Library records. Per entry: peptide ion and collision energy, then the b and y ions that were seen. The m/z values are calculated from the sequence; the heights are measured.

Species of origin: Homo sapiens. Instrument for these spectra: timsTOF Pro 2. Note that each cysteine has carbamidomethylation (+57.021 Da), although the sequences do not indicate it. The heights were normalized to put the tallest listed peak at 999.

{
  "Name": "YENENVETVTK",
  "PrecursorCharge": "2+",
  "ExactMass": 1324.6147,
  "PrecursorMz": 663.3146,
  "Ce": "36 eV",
  "mzs": [248.160, 347.229, 407.156, 448.277, 536.199, 577.319, 650.242, 676.388, 749.310, 790.430, 919.473, 1033.516, 1162.559],
  "intensities": [511, 75, 323, 999, 668, 774, 315, 961, 593, 376, 511, 511, 413],
  "label": ["y2", "y3", "b3", "y4", "b4", "y5", "b5", "y6", "b6", "y7", "y8", "y9", "y10"]
}

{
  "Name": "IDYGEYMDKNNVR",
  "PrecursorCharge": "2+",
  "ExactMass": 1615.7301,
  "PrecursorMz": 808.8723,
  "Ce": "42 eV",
  "mzs": [392.182, 449.203, 502.273, 578.246, 630.368, 745.395, 872.349, 876.436, 1039.499, 1225.563],
  "intensities": [799, 511, 999, 566, 943, 821, 588, 544, 877, 710],
  "label": ["b3", "b4", "y4", "b5", "y5", "y6", "b7", "y7", "y8", "y10"]
}

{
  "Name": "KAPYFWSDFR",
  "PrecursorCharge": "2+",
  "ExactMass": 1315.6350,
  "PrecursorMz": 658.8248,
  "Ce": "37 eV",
  "mzs": [322.187, 524.246, 607.324, 710.326, 857.394, 880.435, 995.462, 1020.457, 1117.510, 1188.547],
  "intensities": [999, 950, 833, 509, 666, 558, 382, 431, 529, 480],
  "label": ["y2", "y4", "b5", "y5", "y6", "b7", "b8", "y7", "y8", "y9"]
}

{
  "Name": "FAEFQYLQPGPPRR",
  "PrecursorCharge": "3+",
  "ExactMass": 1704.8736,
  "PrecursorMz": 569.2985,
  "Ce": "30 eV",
  "mzs": [219.113, 340.204, 348.155, 404.233, 428.273, 495.224, 525.326, 542.307, 606.336, 623.282, 679.400, 679.870, 744.391, 779.910],
  "intensities": [742, 619, 599, 828, 495, 86, 657, 533, 504, 390, 638, 837, 999, 733],
  "label": ["b2", "y6²⁺", "b3", "y7²⁺", "y3", "b4", "y4", "y9²⁺", "y10²⁺", "b5", "y6", "y11²⁺", "y12²⁺", "y13²⁺"]
}

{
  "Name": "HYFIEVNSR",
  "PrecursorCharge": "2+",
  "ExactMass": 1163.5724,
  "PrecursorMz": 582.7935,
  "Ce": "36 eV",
  "mzs": [301.130, 376.194, 475.262, 604.305, 690.325, 717.389, 789.393, 864.457, 1027.521],
  "intensities": [799, 999, 689, 829, 549, 889, 539, 969, 599],
  "label": ["b2", "y3", "y4", "y5", "b5", "y6", "b6", "y7", "y8"]
}

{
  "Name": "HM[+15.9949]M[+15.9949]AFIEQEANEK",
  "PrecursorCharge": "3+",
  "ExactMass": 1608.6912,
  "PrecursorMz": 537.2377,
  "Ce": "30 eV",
  "mzs": [285.102, 325.625, 390.198, 432.137, 461.235, 503.174, 590.278, 650.242, 718.337, 763.327, 847.379, 892.369, 960.463, 1020.428, 1107.532],
  "intensities": [457, 430, 478, 282, 850, 638, 617, 999, 957, 393, 648, 234, 340, 287, 122],
  "label": ["b2", "b5²⁺", "y3", "b3", "y4", "b4", "y5", "b5", "y6", "b6", "y7", "b7", "y8", "b8", "y9"]
}

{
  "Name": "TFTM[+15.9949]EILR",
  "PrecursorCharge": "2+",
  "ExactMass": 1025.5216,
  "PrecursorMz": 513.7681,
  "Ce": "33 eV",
  "mzs": [249.123, 288.203, 350.171, 401.287, 530.330, 677.365, 778.413, 925.481],
  "intensities": [455, 439, 544, 999, 658, 471, 503, 374],
  "label": ["b2", "y2", "b3", "y3", "y4", "y5", "y6", "y7"]
}

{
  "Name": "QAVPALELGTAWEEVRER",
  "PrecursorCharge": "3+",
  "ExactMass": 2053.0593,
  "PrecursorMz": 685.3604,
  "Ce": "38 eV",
  "mzs": [299.171, 673.347, 737.868, 794.410, 829.928, 878.455, 927.989],
  "intensities": [452, 999, 763, 519, 302, 923, 999],
  "label": ["b3", "y11²⁺", "y12²⁺", "y13²⁺", "y14²⁺", "y15²⁺", "y16²⁺"]
}